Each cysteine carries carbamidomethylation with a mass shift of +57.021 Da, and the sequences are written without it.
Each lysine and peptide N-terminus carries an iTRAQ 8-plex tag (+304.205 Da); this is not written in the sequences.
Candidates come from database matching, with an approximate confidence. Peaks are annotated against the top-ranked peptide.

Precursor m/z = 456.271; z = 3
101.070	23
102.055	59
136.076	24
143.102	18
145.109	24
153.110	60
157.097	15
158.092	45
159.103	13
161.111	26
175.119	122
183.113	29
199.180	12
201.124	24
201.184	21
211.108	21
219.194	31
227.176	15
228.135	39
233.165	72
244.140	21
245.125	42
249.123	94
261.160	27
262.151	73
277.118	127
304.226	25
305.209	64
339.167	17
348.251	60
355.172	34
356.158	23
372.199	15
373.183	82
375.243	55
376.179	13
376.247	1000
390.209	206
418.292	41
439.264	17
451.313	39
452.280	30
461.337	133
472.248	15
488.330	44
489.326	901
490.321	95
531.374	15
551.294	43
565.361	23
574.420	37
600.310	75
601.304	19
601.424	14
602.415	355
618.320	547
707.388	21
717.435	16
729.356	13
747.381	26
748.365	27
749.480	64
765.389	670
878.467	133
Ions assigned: 175.12 is y_1+ +R, 262.15 is y_2+ +S, 390.21 is y_3+ +Q, 618.32 is y_5+ +EV, 765.39 is y_6+ +F, 878.47 is y_7+ +L, 376.25 is b_1+ +A, 489.33 is b_2+ +I, 602.42 is b_3+ +L, 749.48 is b_4+ +F, 158.09 is y_1-NH3+, 244.14 is y_2-H2O+, 245.13 is y_2-NH3+, 372.20 is y_3-H2O+, 373.18 is y_3-NH3+, 472.25 is y_4-NH3+, 600.31 is y_5-H2O+, 601.30 is y_5-NH3+, 747.38 is y_6-H2O+, 748.37 is y_6-NH3+, 348.25 is a_1+, 461.34 is a_2+, 574.42 is a_3+, 199.18 is internal IL-CO, 227.18 is internal IL, 228.14 is internal VQ, 233.17 is internal LF-CO, 249.12 is internal FE-CO, 261.16 is internal LF, 277.12 is internal FE, 101.07 is imm(Q), 102.06 is imm(E), 305.21 is intact tag
Interpretation: AILFEVQSR, 99%
Mods: only the fixed ones
Theoretical neutral mass: 1365.7923 Da
Matched intensity: 85%
Protein: Coatomer subunit alpha (PHATRDRAFT_21929, B7G4Z7)
Location: 495-503
Taxon: Phaeodactylum tricornutum
Observed mass: 1365.791 Da

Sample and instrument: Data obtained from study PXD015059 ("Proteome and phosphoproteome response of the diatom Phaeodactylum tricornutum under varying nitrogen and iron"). Sample origin: Phaeodactylum tricornutum. The sample: material: cells. The protein sample was treated with trypsin for digestion. The instrument in this experiment was LTQ Orbitrap Velos.